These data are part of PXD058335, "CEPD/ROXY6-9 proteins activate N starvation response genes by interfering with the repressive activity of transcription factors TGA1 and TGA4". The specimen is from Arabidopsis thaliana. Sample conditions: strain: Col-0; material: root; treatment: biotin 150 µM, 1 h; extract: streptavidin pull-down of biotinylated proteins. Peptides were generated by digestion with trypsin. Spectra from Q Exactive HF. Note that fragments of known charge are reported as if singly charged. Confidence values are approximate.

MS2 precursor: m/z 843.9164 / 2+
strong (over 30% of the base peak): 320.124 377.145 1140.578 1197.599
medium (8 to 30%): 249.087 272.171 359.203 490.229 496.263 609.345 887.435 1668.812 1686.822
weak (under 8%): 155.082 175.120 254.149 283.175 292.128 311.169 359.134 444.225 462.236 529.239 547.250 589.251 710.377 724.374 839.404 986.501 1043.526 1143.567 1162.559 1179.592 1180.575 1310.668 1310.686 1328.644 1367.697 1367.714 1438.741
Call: (+27.99)-YGAGIGPGVYDIHSPR
P(correct): 90%
Close rivals: nothing close
Share of listed intensity explained: 91%; Neutral mass: 1685.818 Da
Peaks accounted for: y1 = 175.12, y2 = 272.17, y3 = 359.20, y4 = 496.26, y5 = 609.35, y6 = 724.37, y7 = 887.44, y8 = 986.50, y9 = 1043.53, y10 = 1140.58, y11 = 1197.60, y12 = 1310.69, y13 = 1367.71, y14 = 1438.74, b2 = 249.09, b3 = 320.12, b4 = 377.15, b5 = 490.23, b6 = 547.25, y11-H2O = 1179.59, y11-NH3 = 1180.58, b4-H2O = 359.13, b6-H2O = 529.24, a3 = 292.13, a5 = 462.24, parent = 1686.82, GP internal = 155.08, PGV internal = 254.15, GPGV internal = 311.17